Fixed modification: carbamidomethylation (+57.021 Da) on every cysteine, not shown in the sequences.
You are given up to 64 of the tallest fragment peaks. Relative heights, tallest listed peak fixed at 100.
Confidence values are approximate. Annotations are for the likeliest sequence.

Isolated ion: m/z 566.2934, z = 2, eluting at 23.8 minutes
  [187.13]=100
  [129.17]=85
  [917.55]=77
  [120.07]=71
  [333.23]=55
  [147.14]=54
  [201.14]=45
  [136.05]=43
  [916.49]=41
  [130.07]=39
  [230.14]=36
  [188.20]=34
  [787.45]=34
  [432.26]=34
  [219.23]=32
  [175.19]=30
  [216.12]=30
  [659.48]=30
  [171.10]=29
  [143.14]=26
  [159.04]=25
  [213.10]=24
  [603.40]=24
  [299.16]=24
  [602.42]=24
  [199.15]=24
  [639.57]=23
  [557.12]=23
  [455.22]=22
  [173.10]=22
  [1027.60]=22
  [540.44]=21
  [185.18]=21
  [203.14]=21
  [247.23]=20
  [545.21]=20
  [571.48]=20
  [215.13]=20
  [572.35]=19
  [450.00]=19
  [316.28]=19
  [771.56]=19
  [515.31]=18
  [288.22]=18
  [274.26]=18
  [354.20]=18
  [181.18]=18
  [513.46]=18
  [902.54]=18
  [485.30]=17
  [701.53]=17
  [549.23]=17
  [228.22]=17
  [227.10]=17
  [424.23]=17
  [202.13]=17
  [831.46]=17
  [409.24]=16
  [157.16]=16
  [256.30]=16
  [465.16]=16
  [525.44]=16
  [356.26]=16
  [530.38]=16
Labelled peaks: y1 147.14 | y2 333.23 | y3 432.26 | y5 659.48 | y6 787.45 | y7 916.49 | b2 216.12 | y1-H2O 129.17 | b2-NH3 199.15 | b4-H2O 455.22 | W immonium 159.04
Peptide call: NTEQNIVWK [99%]
Mods: none
Elemental formula: C50H78N14O16
Calculated monoisotopic mass: 1130.5720 Da
Matched intensity: 24%
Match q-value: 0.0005
Protein: Homoserine kinase (thrB, O66132)
Protein positions: 59-67
Precursor neutral mass: 1130.572 Da
Stretches of unproven order: N1-T2, N5-I6

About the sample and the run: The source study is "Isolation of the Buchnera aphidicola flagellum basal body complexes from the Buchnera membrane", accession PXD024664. The sample was sourced from Buchnera aphidicola str. APS (Acyrthosiphon pisum). Recorded for this sample: strain: APS (symbiont of Acyrthosiphon pisum); material: Buchnera cells isolated from pea aphids; host: Acyrthosiphon pisum line LSR1, 4th instar. Proteolytic enzyme: trypsin. Acquisition was done on Orbitrap Fusion. The fragment scans are low resolution (about ±0.5 m/z).